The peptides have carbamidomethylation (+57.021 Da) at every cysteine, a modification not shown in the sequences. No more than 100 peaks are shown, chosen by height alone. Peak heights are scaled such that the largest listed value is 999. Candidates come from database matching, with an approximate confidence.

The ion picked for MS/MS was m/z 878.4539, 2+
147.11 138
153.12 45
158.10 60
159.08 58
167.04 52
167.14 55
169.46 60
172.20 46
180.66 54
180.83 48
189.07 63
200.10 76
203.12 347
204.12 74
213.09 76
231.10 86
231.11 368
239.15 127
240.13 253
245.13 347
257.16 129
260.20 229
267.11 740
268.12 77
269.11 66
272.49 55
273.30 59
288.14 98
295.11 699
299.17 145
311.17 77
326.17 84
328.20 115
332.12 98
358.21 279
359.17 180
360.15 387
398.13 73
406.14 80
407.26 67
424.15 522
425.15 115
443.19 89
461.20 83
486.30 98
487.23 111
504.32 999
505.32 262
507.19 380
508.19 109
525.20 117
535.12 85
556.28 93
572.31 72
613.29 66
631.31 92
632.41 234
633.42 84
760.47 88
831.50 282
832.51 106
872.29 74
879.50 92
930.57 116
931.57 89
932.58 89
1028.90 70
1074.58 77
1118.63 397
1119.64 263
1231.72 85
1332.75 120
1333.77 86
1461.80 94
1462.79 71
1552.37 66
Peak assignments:
147.11	y1
189.07	int. GM
200.10	int. AQ
231.11	b2-CH4SO
245.13	int. PF
257.16	int. QK
260.20	y2
267.11	a2
268.12	a2+i
288.14	int. GMV
295.11	b2
299.17	int. VAQ
328.20	int. AQK
358.21	int. PFI
359.17	int. GMVA
360.15	b3-CH4SO
406.14	b3-H2O
407.26	y3
424.15	b3
425.15	b3+i
461.20	b4-CH4SO
486.30	y4-H2O
504.32	y4
505.32	y4+i
507.19	b4-H2O
508.19	b4-H2O+i
525.20	b4
631.31	b6-CH4SO
632.41	y5
633.42	y5+i
760.47	y6
831.50	y7
832.51	y7+i
930.57	y8
931.57	y8+i
932.58	y8+2i
1118.63	y10
1119.64	y10+i
1231.72	y11
1461.80	y13
Proposed peptides:
  M[Oxidation]FETLGMVAQKPFIK (99%)
PTMs: oxidation on M1; Calculated monoisotopic mass: 1754.9099 Da; Intensity explained: 74%; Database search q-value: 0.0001

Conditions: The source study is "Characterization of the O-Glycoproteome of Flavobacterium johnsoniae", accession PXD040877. This one is from Flavobacterium johnsoniae UW101. Sample details: strain: UW101; material: soluble fraction; extract: SDS-PAGE gel bands, trypsin digest. Proteins were proteolysed with trypsin. Tandem mass spectra were obtained on Orbitrap Fusion Lumos.